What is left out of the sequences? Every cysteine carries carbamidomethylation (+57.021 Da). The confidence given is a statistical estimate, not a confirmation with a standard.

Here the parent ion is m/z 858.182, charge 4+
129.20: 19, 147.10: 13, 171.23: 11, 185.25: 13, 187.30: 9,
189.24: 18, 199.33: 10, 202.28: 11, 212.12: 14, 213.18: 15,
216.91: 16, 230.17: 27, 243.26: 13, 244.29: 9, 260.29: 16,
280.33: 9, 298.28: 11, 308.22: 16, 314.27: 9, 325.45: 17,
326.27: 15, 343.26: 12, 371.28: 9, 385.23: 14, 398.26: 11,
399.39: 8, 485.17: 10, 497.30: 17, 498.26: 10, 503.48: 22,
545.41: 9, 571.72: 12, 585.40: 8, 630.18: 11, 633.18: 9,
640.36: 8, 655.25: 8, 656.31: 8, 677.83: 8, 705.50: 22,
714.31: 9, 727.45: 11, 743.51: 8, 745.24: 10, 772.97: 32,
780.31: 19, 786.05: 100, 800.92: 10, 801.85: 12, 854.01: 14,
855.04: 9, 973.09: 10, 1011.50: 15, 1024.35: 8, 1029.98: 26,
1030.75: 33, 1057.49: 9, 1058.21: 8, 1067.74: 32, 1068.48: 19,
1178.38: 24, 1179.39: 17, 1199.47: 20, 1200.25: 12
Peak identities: 147.10 y1 +K; 260.29 y2 +L; 503.48 y5 +GSV; 633.18 y11++; 1199.47 y22++; 1067.74 y30+++; 230.17 b2 +QT; 343.26 b3 +I; 727.45 b14++; 129.20 y1-H2O; 212.12 b2-H2O; 213.18 b2-NH3; 497.30 b5-H2O; 585.40 b6-NH3; 202.28 a2; 854.01 prec-H2O++++
First choice: QTIGN(deam)SCGTIGLIHAVANNQDKLEFEDGSVLK 0.80
Precursor neutral mass: 3428.699 Da

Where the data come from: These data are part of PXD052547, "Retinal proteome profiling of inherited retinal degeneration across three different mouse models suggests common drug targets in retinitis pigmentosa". In terms of species, the sample is from Mus musculus. The sample: material: retina; genotype: RhoP23H/WT heterozygous; health: retinitis pigmentosa model (autosomal dominant). For digestion, trypsin was used. Acquisition: HCD on Orbitrap Fusion Lumos. Expect fragment mass errors of up to 0.5 m/z.